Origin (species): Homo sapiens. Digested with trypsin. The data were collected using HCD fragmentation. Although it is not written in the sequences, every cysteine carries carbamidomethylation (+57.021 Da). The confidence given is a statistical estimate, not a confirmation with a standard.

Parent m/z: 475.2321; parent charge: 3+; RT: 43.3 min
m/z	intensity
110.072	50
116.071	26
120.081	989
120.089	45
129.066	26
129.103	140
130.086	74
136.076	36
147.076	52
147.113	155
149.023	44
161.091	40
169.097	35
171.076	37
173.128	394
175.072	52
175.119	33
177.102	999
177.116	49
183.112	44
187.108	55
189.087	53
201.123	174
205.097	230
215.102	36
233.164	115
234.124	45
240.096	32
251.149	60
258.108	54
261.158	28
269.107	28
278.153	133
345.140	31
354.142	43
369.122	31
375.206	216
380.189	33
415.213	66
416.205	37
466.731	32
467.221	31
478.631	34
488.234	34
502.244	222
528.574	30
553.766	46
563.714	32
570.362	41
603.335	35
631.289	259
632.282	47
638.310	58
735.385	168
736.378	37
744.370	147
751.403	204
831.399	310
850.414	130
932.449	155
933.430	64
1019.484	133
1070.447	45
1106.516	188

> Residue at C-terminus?
K (lysine).

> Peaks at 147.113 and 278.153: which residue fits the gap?
A residue mass of 131.040, that of methionine (M), matches the observed gap of 131.040.

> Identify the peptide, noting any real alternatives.
GFISSTSLESHMK [0.99]

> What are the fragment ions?
imm(H) at 110.07, imm(F) at 120.08, y1-H2O at 129.10, y1-NH3 at 130.09, SS-CO internal at 147.08, y1 at 147.11, ST-CO internal at 161.09, ST-H2O internal at 171.08, IS-CO internal at 173.13, SS internal at 175.07, a2 at 177.10, IS-H2O internal at 183.11, ST internal at 189.09, IS internal at 201.12, b2 at 205.10, FI-CO internal at 233.16, FI internal at 261.16, HM internal at 269.11, y2 at 278.15, ESH internal at 354.14, y3 at 415.21, y7(2+) at 416.21, y8(2+) at 466.73, y4 at 502.24, y10(2+) at 553.77, y5 at 631.29, y6 at 744.37, y7 at 831.40, y8 at 932.45, y9 at 1019.48, y10 at 1106.52

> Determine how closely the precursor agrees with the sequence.
Against the calculated m/z of 475.2344, the error is -4.8 ppm.

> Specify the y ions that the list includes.
y1, y2, y3, y4, y5, y6, y7, y8, y9 and y10.